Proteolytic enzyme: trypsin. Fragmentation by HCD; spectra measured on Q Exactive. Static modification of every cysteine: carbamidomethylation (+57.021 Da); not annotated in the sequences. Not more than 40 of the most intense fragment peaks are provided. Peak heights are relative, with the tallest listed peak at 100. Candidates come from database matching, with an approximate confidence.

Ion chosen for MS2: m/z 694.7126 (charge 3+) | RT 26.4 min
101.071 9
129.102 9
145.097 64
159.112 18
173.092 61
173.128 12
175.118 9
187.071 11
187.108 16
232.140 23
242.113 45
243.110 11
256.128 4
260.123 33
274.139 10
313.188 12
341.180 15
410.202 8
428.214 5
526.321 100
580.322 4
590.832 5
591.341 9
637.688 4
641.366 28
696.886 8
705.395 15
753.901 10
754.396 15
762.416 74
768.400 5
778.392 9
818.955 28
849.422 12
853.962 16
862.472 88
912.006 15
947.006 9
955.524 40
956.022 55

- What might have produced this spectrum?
  TASVSINQTEPPKVRLEGR, 99%

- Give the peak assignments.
  175.118 y1+ +R; 232.140 y2+ +G; 526.321 y9++; 641.366 y11++ +TE; 705.395 y12++ +Q; 762.416 y13++ +N; 818.955 y14++ +I; 862.472 y15++ +S; 912.006 y16++ +V; 955.524 y17++ +S; 173.092 b2+ +TA; 260.123 b3+ +S; 696.886 y12-NH3++; 753.901 y13-NH3++; 853.962 y15-NH3++; 947.006 y17-NH3++; 242.113 b3-H2O+; 341.180 b4-H2O+; 428.214 b5-H2O+; 145.097 a2+; 159.112 internal SV-CO; 187.071 internal EG; 187.108 internal SV; 243.110 internal NQ; 256.128 internal SVS-H2O; 274.139 internal SVS; 101.071 Q immonium; 754.396 y13-NH3++ iso1; 956.022 y17++ iso1

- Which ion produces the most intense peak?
  m/z 526.321 is assigned as y9++, that is, the last 9 residues (PPKVRLEGR), charge 2+.